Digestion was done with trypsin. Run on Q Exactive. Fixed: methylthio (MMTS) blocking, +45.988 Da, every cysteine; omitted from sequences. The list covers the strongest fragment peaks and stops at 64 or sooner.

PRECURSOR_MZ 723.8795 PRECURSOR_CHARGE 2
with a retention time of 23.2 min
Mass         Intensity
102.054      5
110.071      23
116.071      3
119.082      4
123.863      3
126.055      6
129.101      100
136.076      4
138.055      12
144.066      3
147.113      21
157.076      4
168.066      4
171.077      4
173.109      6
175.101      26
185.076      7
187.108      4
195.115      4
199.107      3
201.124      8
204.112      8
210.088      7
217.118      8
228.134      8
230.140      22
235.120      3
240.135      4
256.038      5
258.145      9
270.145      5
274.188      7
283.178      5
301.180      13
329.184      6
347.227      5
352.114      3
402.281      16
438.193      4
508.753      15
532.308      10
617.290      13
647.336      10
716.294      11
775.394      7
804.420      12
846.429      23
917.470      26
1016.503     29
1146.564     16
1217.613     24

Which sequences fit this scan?
TKATQAAQDGQSLK
ID confidence: 99%

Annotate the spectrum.
129.10 → y1-H2O
147.11 → y1
283.18 → b3-H2O
329.18 → internal-QSL
347.23 → y3
532.31 → y5
647.34 → y6
775.39 → y7
846.43 → y8
917.47 → y9
1146.56 → y11
1217.61 → y12

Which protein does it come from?
Flagellin B (flaB, P22252), residues 94 to 107 (not unique: other genes encoding it, 1).

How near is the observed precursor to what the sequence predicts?
Calculated m/z: 723.8810; error: -2.1 ppm.

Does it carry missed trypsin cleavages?
The enzyme failed to cut after K2, giving a count of 1.